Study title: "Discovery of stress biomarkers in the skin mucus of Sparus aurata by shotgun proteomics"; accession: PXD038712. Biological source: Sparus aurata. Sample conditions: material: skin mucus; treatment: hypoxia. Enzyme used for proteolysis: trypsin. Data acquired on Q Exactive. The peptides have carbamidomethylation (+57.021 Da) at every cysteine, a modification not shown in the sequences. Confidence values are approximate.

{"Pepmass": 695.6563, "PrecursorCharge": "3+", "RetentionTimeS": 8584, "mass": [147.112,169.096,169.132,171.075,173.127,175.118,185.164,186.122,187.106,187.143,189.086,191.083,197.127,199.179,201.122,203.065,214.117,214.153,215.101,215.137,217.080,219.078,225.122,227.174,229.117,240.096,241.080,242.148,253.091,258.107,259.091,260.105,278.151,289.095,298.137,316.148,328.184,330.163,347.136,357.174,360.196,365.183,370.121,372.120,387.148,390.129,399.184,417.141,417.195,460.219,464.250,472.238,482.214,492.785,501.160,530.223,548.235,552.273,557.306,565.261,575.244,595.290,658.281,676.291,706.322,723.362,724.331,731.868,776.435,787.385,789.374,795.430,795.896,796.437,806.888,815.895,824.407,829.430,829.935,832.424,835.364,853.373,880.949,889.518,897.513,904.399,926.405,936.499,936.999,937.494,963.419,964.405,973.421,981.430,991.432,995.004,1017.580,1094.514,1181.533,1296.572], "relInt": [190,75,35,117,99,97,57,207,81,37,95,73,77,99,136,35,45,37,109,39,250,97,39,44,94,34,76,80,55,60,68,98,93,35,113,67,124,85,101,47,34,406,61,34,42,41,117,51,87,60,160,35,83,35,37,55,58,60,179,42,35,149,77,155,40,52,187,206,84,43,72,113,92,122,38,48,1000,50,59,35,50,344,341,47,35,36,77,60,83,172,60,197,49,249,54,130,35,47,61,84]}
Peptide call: TDLSMQIDSLQEEMVSMK
Reliability: almost certain
Formula: C85H145N21O33S3 | Bond coverage: 16 of 17 | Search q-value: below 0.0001 | Source protein: Keratin, type I cytoskeletal 13-like (LOC115576003, A0A671WE89) | Protein positions: 219-236 | Protein's organism: Sparus aurata
Fragment ions:
- 147.112: y1
- 278.151: y2
- 365.183: y3
- 464.250: y4
- 595.290: y5
- 724.331: y6
- 853.373: y7
- 981.430: y8
- 1094.514: y9
- 1296.572: y11
- 217.080: b2
- 330.163: b3
- 417.195: b4
- 548.235: b5
- 676.291: b6
- 789.374: b7
- 904.399: b8
- 991.432: b9
- 706.322: y6-H2O
- 835.364: y7-H2O
- 963.419: y8-H2O
- 964.405: y8-NH3
- 482.214: y8-H2O++
- 399.184: b4-H2O
- 530.223: b5-H2O
- 658.281: b6-H2O
- 973.421: b9-H2O
- 189.086: a2
- 298.137: int DLS-H2O
- 316.148: int DLS
- 347.136: int SMQ
- 357.174: int QID
- 372.120: int EEM-H2O
- 387.148: int QEE
- 390.129: int EEM
- 460.219: int LSMQ